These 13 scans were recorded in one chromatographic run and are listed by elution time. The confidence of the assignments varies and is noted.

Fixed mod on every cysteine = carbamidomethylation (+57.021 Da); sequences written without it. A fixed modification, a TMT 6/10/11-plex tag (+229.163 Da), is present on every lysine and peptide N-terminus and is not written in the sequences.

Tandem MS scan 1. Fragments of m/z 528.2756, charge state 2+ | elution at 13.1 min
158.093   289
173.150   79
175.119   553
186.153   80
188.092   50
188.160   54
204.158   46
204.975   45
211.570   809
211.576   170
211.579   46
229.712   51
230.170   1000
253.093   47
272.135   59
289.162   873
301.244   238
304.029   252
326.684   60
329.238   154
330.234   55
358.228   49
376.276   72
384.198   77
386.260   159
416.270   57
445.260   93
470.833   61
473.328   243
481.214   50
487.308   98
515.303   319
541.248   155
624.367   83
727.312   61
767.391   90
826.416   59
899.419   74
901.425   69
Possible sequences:
- VGEHN[Deamidated]GGR | firm
Chemical formula: C40[13C]4H71N14[15N]O15
Explained intensity: 62%
Cleavages seen: 6 of 7
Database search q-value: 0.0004
Protein match: Thioredoxin domain-containing protein 5 (Txndc5, Q91W90)
Order not fixed by the main ion series: none
Peaks accounted for: 175.119 [y1], 289.162 [y3], 541.248 [y5], 727.312 [y7], 329.238 [b1], 386.260 [b2], 515.303 [b3], 326.684 [b4 2+], 767.391 [b5], 384.198 [b5 2+], 158.093 [y1-NH3], 272.135 [y3-NH3], 301.244 [a1], 487.308 [a3], 253.093 [HN[Deamidated] internal], 230.170 [tag ion]

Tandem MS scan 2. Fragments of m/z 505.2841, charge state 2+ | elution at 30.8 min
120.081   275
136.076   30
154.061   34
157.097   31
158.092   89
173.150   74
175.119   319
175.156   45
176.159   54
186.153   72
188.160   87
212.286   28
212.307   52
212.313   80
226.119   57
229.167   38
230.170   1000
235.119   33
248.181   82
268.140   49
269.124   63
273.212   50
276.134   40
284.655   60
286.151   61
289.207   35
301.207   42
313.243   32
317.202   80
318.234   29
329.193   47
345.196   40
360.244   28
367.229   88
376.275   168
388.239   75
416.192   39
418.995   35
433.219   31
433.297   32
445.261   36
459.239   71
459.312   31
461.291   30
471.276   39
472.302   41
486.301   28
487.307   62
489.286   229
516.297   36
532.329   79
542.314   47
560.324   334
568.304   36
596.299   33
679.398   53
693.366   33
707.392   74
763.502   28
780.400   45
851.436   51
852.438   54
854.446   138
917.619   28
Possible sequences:
- SATAFQR | firm
Chemical formula: C41[13C]4H73N12[15N]O13
Explained intensity: 56%
Cleavages seen: 6 of 6
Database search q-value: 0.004
Protein match: Microsomal glutathione S-transferase 1 (Mgst1, Q91VS7)
Order not fixed by the main ion series: none
Peaks accounted for: 175.119 [y1], 693.366 [y6], 317.202 [b1], 388.239 [b2], 489.286 [b3], 560.324 [b4], 707.392 [b5], 158.092 [y1-NH3], 286.151 [y2-NH3], 433.219 [y3-NH3], 471.276 [b3-H2O], 542.314 [b4-H2O], 289.207 [a1], 360.244 [a2], 461.291 [a3], 532.329 [a4], 679.398 [a5], 120.081 [F immonium], 230.170 [tag ion]

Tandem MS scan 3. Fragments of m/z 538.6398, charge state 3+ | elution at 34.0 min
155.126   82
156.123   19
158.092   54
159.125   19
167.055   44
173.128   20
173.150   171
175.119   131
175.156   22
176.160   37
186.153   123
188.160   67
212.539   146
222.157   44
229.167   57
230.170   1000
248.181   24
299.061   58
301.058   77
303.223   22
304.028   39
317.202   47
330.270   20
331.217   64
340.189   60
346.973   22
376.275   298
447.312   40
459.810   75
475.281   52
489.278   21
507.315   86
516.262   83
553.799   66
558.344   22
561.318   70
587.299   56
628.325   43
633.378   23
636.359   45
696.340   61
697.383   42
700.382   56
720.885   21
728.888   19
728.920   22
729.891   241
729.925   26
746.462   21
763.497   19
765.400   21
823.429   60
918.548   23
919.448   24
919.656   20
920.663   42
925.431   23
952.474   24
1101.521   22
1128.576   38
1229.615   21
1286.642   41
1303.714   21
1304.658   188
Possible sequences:
- TKCEEMK picked at isotope +1 | good
Chemical formula: C60[13C]12H124N13[15N]3O20S2
Explained intensity: 36%
Cleavages seen: 6 of 6
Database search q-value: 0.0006
Order not fixed by the main ion series: none
Peaks accounted for: 376.275 [y1], 507.315 [y2], 636.359 [y3], 765.400 [y4], 925.431 [y5], 331.217 [b1], 489.278 [b4 2+], 553.799 [b5 2+], 303.223 [a1], 230.170 [tag ion]

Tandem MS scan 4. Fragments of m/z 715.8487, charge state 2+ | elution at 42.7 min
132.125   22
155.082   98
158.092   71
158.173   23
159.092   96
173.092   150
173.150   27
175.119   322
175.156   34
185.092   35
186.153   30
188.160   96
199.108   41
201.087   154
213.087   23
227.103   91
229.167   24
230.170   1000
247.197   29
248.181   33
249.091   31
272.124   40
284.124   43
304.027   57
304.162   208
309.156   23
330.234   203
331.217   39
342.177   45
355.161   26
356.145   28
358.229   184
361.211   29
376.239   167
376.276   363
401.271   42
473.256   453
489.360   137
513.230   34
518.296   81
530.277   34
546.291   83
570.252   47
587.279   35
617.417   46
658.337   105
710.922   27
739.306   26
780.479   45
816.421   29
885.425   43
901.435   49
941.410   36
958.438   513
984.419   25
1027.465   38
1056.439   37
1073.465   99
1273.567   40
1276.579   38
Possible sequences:
- QN[Deamidated]GQWGPEER | firm
Chemical formula: C58[13C]4H92N17[15N]O21
Explained intensity: 64%
Cleavages seen: 8 of 9
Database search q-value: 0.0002
Protein match: Galectin-9 (Lgals9, O08573)
Order not fixed by the main ion series: P7-E8
Peaks accounted for: 175.119 [y1], 304.162 [y2], 587.279 [y5], 958.438 [y8], 1073.465 [y9], 358.229 [b1], 473.256 [b2], 530.277 [b3], 658.337 [b4], 901.435 [b6], 158.092 [y1-NH3], 513.230 [y4-NH3], 570.252 [y5-NH3], 941.410 [y8-NH3], 1056.439 [y9-NH3], 330.234 [a1], 155.082 [GP internal], 199.108 [PE-CO internal], 227.103 [PE internal], 284.124 [GPE internal], 356.145 [PEE internal], 159.092 [W immonium], 230.170 [tag ion]

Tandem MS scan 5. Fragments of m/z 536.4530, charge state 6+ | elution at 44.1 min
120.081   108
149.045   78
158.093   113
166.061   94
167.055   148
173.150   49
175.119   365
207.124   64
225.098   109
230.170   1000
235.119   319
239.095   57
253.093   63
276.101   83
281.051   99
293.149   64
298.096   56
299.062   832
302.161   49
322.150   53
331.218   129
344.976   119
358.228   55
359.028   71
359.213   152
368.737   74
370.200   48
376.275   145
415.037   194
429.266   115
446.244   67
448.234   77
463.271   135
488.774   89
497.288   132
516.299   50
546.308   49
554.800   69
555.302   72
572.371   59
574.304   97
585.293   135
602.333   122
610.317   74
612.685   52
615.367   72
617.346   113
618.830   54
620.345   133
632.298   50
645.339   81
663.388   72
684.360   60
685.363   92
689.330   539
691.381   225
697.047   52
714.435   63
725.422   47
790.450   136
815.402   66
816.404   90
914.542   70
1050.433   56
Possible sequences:
- ESQDPHSIHDKELQDQEFGKR picked at isotope +3 | firm
Chemical formula: C130[13C]12H223N36[15N]3O45
Explained intensity: 43%
Cleavages seen: 10 of 20
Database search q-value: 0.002
Protein match: 182 kDa tankyrase-1-binding protein (Tnks1bp1, P58871)
Order not fixed by the main ion series: P5-D10, K11-L13, Q16-E17, F18-K20
Peaks accounted for: 175.119 [y1], 368.737 [y4 2+], 497.288 [y6 2+], 554.800 [y7 2+], 370.200 [y7 3+], 618.830 [y8 2+], 612.685 [y11 3+], 359.213 [b1], 446.244 [b2], 574.304 [b3], 689.330 [b4], 158.093 [y1-NH3], 572.371 [y3-NH3], 488.774 [y6-NH3 2+], 610.317 [y8-NH3 2+], 331.218 [a1], 546.308 [a3], 322.150 [PHS internal], 602.333 [DKE internal], 120.081 [F immonium], 230.170 [tag ion], 555.302 [y7 2+ iso1]

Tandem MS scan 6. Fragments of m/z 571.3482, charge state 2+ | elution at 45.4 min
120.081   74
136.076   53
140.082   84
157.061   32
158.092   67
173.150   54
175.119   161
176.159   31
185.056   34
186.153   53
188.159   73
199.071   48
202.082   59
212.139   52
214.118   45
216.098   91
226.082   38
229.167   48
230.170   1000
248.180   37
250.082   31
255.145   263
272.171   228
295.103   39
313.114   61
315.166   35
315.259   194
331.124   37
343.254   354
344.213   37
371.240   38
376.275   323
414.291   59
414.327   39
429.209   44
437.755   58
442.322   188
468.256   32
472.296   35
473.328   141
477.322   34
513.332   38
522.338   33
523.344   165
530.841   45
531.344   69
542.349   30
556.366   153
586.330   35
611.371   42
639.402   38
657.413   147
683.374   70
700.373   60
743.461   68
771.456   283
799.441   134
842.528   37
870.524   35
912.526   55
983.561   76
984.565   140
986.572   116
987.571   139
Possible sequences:
- IVNTNVPR | firm
Chemical formula: C47[13C]4H89N14[15N]O14
Explained intensity: 57%
Cleavages seen: 7 of 7
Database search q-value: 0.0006
Protein match: Macrophage migration inhibitory factor (Mif, P34884)
Order not fixed by the main ion series: none
Peaks accounted for: 175.119 [y1], 272.171 [y2], 371.240 [y3], 586.330 [y5], 700.373 [y6], 799.441 [y7], 343.254 [b1], 442.322 [b2], 556.366 [b3], 657.413 [b4], 771.456 [b5], 870.524 [b6], 158.092 [y1-NH3], 255.145 [y2-NH3], 468.256 [y4-NH3], 639.402 [b4-H2O], 315.259 [a1], 414.327 [a2], 743.461 [a5], 842.528 [a6], 315.166 [VNT internal], 429.209 [VNTN internal], 230.170 [tag ion]

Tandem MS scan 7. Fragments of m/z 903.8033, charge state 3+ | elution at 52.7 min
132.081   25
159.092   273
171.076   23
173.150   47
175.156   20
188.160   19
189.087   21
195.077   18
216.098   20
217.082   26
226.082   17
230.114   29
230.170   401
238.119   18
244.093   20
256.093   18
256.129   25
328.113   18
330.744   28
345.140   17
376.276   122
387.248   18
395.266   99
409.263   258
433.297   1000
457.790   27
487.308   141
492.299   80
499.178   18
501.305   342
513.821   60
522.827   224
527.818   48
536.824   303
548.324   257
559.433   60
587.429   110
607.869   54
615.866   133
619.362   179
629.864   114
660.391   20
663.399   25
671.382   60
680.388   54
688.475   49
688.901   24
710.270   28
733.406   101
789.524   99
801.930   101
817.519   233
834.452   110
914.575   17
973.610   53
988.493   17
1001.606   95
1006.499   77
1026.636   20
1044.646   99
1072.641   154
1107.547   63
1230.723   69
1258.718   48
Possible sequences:
- KTEPSAWTQDTGDTNAN[Deamidated]GK | firm
Chemical formula: C107[13C]12H188N27[15N]3O41
Explained intensity: 83%
Cleavages seen: 16 of 18
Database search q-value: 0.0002
Protein match: Protein LYRIC (Mtdh, Q80WJ7)
Order not fixed by the main ion series: Q9-D10, G12-D13
Peaks accounted for: 376.276 [y1], 433.297 [y2], 548.324 [y3], 619.362 [y4], 733.406 [y5], 834.452 [y6], 1006.499 [y8], 1107.547 [y9], 587.429 [b1], 688.475 [b2], 817.519 [b3], 409.263 [b3 2+], 914.575 [b4], 457.790 [b4 2+], 1001.606 [b5], 501.305 [b5 2+], 1072.641 [b6], 536.824 [b6 2+], 1258.718 [b7], 629.864 [b7 2+], 680.388 [b8 2+], 801.930 [b10 2+], 988.493 [y8-H2O], 492.299 [b5-H2O 2+], 527.818 [b6-H2O 2+], 671.382 [b8-H2O 2+], 559.433 [a1], 789.524 [a3], 973.610 [a5], 1044.646 [a6], 1230.723 [a7], 189.087 [DT-CO internal], 216.098 [TN internal], 217.082 [DT internal], 230.114 [TQ internal], 238.119 [PSA-H2O internal], 244.093 [QD internal], 256.129 [PSA internal], 345.140 [TQD internal], 159.092 [W immonium], 230.170 [tag ion]

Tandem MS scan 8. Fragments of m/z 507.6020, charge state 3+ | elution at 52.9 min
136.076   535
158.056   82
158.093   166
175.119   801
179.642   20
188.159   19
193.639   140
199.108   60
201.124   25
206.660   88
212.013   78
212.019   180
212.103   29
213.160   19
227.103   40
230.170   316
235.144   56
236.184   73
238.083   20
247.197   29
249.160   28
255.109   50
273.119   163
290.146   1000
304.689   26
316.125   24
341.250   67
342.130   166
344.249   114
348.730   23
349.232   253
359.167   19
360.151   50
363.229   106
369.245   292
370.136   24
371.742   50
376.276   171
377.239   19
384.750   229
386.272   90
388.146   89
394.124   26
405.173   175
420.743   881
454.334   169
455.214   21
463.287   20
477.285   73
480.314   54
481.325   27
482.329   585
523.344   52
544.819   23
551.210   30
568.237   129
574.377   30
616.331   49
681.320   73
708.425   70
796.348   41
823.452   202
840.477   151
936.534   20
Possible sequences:
- RLPEDLYN[Deamidated]DR | firm
Chemical formula: C63[13C]4H106N17[15N]O22
Explained intensity: 71%
Cleavages seen: 7 of 9
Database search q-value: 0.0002
Protein match: Cytochrome b-c1 complex subunit 7 (Uqcrb, Q9D855)
Order not fixed by the main ion series: L2-E4
Peaks accounted for: 175.119 [y1], 290.146 [y2], 405.173 [y3], 568.237 [y4], 681.320 [y5], 796.348 [y6], 386.272 [b1], 193.639 [b1 2+], 363.229 [b4 2+], 840.477 [b5], 420.743 [b5 2+], 477.285 [b6 2+], 616.331 [b8 2+], 158.093 [y1-NH3], 273.119 [y2-NH3], 388.146 [y3-NH3], 551.210 [y4-NH3], 482.329 [b2-NH3], 708.425 [b4-NH3], 823.452 [b5-NH3], 936.534 [b6-NH3], 199.108 [PE-CO internal], 227.103 [PE internal], 342.130 [PED internal], 394.124 [YN[Deamidated]D internal], 455.214 [LPED internal], 136.076 [Y immonium], 230.170 [tag ion]

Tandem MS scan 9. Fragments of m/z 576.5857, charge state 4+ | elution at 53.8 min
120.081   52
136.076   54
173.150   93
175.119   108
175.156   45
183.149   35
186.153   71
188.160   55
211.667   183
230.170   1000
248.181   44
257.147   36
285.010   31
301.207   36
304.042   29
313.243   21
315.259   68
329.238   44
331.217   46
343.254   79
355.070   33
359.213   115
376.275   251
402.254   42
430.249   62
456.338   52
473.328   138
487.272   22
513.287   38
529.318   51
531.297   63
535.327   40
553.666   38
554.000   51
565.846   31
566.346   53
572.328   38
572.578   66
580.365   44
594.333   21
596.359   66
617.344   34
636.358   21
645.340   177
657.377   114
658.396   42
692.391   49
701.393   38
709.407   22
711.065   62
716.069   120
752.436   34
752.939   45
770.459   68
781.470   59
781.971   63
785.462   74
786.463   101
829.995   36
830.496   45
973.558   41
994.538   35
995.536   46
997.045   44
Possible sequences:
- EATNPPIIQEEKPK with a sodium ion in place of a proton (+21.982 Da) (unlocalised) | good
Protein match: Protein disulfide-isomerase A3 (Pdia3, P27773)
Peaks accounted for: 376.275 [y1], 473.328 [y2], 781.470 [y9 2+], 829.995 [y10 2+], 553.666 [y10 3+], 359.213 [b1], 430.249 [b2], 531.297 [b3], 645.340 [b4], 513.287 [b3-H2O], 331.217 [a1], 402.254 [a2], 617.344 [a4], 572.328 [p-NH3 4+], 230.170 [tag ion], 554.000 [y10 3+ iso1], 572.578 [p-NH3 4+ iso1], 781.971 [y9 2+ iso1], 830.496 [y10 2+ iso1]

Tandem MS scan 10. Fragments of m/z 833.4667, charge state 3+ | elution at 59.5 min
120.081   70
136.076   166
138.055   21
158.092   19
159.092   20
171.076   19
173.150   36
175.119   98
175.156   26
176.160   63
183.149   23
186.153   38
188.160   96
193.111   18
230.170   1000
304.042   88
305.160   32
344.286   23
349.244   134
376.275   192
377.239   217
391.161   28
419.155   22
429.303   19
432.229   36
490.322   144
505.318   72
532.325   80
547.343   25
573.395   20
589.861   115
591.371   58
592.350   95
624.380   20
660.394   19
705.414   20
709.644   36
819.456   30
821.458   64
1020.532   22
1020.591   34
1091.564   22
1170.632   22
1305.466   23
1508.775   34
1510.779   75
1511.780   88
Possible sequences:
- FLTNNNSAIDKTQSEK picked at isotope +1 | firm
Chemical formula: C100[13C]12H184N25[15N]3O35
Explained intensity: 62%
Cleavages seen: 12 of 15
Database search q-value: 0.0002
Protein match: Cytochrome P450 1A2 (Cyp1a2, P00186)
Order not fixed by the main ion series: N6-S7, I9-D10, T12-Q13
Peaks accounted for: 376.275 [y1], 505.318 [y2], 592.350 [y3], 821.458 [y5], 589.861 [y6 2+], 377.239 [b1], 490.322 [b2], 591.371 [b3], 705.414 [b4], 819.456 [b5], 1020.532 [b7], 1091.564 [b8], 349.244 [a1], 120.081 [F immonium], 230.170 [tag ion]

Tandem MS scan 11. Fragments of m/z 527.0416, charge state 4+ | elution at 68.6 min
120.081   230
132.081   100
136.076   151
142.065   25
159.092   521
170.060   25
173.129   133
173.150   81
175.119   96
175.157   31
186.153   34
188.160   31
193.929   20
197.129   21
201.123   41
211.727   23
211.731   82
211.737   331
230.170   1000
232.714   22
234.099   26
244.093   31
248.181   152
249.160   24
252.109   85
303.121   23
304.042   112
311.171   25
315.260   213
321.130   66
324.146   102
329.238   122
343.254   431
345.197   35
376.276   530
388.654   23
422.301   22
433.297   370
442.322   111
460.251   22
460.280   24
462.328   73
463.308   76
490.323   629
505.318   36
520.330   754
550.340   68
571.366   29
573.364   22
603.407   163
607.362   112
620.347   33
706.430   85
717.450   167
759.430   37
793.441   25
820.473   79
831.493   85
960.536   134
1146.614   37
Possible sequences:
- IFINNEWHNSVSGK picked at isotope +2 | firm
Chemical formula: C90[13C]8H149N23[15N]2O26
Explained intensity: 70%
Cleavages seen: 12 of 13
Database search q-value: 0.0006
Protein match: Aldehyde dehydrogenase 1A1 (Aldh1a1, P24549)
Order not fixed by the main ion series: S10-V11
Peaks accounted for: 376.276 [y1], 433.297 [y2], 520.330 [y3], 706.430 [y5], 820.473 [y6], 343.254 [b1], 490.323 [b2], 603.407 [b3], 717.450 [b4], 831.493 [b5], 960.536 [b6], 1146.614 [b7], 315.260 [a1], 462.328 [a2], 244.093 [NE internal], 252.109 [HN internal], 324.146 [WH internal], 120.081 [F immonium], 159.092 [W immonium], 230.170 [tag ion]

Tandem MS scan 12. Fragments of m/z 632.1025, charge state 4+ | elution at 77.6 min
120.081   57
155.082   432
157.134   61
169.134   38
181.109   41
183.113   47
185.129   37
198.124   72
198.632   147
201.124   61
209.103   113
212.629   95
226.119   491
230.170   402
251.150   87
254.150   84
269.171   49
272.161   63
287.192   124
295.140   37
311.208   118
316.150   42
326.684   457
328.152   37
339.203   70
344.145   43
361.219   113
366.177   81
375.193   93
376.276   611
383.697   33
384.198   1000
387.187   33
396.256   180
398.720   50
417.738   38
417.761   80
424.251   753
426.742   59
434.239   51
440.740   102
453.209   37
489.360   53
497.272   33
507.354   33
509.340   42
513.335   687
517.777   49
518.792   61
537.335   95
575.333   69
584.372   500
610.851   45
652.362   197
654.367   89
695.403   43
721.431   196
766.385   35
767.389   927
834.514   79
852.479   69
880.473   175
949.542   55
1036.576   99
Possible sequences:
- GHLDDLPGALSALSDLHAHK | firm
Chemical formula: C106[13C]8H183N29[15N]2O33
Explained intensity: 91%
Cleavages seen: 17 of 19
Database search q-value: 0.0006
Order not fixed by the main ion series: P7-G8, A9-L10
Peaks accounted for: 376.276 [y1], 513.335 [y2], 584.372 [y3], 721.431 [y4], 361.219 [y4 2+], 834.514 [y5], 417.761 [y5 2+], 949.542 [y6], 1036.576 [y7], 518.792 [y7 2+], 575.333 [y8 2+], 610.851 [y9 2+], 654.367 [y10 2+], 287.192 [b1], 424.251 [b2], 212.629 [b2 2+], 537.335 [b3], 269.171 [b3 2+], 652.362 [b4], 326.684 [b4 2+], 767.389 [b5], 384.198 [b5 2+], 880.473 [b6], 440.740 [b6 2+], 517.777 [b8 2+], 375.193 [b5-H2O 2+], 396.256 [a2], 509.340 [a3], 852.479 [a6], 155.082 [PG internal], 157.134 [AL-CO internal], 181.109 [HA-CO internal], 183.113 [LS-H2O internal], 185.129 [AL internal], 201.124 [LS internal], 209.103 [HA internal], 226.119 [PGA internal], 251.150 [HL internal], 254.150 [ALS-H2O internal], 272.161 [ALS internal], 316.150 [LSD internal], 339.203 [LPGA internal], 344.145 [LDD internal], 366.177 [HLD internal], 387.187 [ALSD internal], 453.209 [SDLH internal], 497.272 [PGALSA internal], 230.170 [tag ion]

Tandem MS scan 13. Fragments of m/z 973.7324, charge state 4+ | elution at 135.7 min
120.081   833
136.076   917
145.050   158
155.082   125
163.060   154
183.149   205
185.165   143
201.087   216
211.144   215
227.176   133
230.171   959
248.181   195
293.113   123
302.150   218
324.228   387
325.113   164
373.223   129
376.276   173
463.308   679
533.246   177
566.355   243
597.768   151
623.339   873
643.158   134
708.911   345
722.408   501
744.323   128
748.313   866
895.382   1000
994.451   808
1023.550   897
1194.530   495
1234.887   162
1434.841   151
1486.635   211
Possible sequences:
- QCDDFVAEYEPLLLEILVEVM[Oxidation]DPGFVCSK picked at isotope +2 | fair
- QCDDFVAEYEP[Oxidation]LLLEILVEVMDPGFVCSK picked at isotope +2 | speculative
Same sequence; the site is what is uncertain.
Protein match: Prosaposin (Psap, Q61207)
Peaks accounted for under the best match: 376.276 [y1], 463.308 [y2], 623.339 [y3], 722.408 [y4], 1023.550 [y7], 748.313 [b4], 895.382 [b5], 994.451 [b6], 1194.530 [b8], 1486.635 [b10], 155.082 [PG internal], 183.149 [PL-CO internal], 201.087 [AE internal], 211.144 [PL internal], 227.176 [LL internal], 293.113 [EY internal], 302.150 [PGF internal], 324.228 [PLL internal], 566.355 [PLLLE internal], 120.081 [F immonium], 136.076 [Y immonium], 230.171 [tag ion]

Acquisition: Sample: Mus musculus. Recorded for this sample: material: liver. Protein cleavage by trypsin. Measurements were performed with Q Exactive HF as the instrument.